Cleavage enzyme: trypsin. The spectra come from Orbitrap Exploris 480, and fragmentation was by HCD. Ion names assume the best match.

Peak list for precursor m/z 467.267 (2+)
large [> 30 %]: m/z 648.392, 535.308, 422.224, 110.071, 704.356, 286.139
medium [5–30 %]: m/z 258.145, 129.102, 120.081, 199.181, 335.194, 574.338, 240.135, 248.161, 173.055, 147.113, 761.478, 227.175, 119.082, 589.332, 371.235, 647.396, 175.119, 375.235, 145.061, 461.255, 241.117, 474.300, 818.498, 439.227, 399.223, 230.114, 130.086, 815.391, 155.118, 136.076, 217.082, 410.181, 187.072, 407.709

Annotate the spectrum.
147.11 y1 +K, 248.16 y2 +T, 335.19 y3 +S, 422.22 y4 +S, 535.31 y5 +I, 648.39 y6 +L, 761.48 y7 +L, 818.50 y8 +G, 173.06 b2 +N[Deamidated]G, 286.14 b3 +L, 399.22 b4 +L, 129.10 y1-H2O, 130.09 y1-NH3, 145.06 a2, 258.15 a3, 199.18 LL-CO internal, 227.18 LL internal

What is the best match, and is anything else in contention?
N[Deamidated]GLLISSTK, probability 0.99

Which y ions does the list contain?
y1, y2, y3, y4, y5, y6, y7 and y8.